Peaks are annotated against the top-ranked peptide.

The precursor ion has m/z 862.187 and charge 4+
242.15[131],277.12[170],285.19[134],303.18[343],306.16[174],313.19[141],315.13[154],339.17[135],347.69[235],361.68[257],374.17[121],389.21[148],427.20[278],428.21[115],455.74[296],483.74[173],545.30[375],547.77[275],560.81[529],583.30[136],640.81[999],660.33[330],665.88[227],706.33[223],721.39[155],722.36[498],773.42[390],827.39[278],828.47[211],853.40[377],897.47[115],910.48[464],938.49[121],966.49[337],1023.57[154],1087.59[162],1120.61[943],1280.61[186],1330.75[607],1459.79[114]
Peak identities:
mz,ion
303.18,y2 +QR
545.30,y4 +LE
660.33,y5 +D
773.42,y6 +I
910.48,y7 +H
455.74,y7(2+)
1023.57,y8 +I
1120.61,y9 +P
560.81,y9(2+)
1330.75,y11 +PL
665.88,y11(2+)
1459.79,y12 +E
722.36,b6
361.68,b6(2+)
853.40,b7 +M
427.20,b7(2+)
966.49,b8 +I
483.74,b8(2+)
547.77,b9(2+) +Q
583.30,b10(2+) +A
1280.61,b11 +D
640.81,b11(2+)
706.33,b12(2+) +M
827.39,b14(2+) +LE
721.39,y12-H2O(2+)
938.49,a8
242.15,int. IQ
277.12,int. FE
313.19,int. IQA
315.13,int. QAD
374.17,int. MLE
428.21,int. IQAD
Hits:
#1 AEDRLHMIQADMLEWFEPLPIHIDLEQR (0.99)
Molecular formula: C154H237N41O45S2
Share of listed intensity explained: 88%
Source protein: Putative Tn7-like transposition protein C (NITMOv2_0118, A0A0K2G6J0)
Location: 66-93
Species: Nitrospira moscoviensis
Precursor neutral mass: 3444.719 Da

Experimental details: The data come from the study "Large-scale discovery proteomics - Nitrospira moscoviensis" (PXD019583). Derived from Nitrospira moscoviensis. Conditions of this sample: strain: M-1; genome: NZ_CP011801.1; material: cells; medium: NOB mineral salts medium with nitrite; setting: membrane bioreactor, steady state; extract: membrane protein fraction (DDM solubilised). The proteins were cleaved with trypsin. Mass spectrometer used: Q Exactive.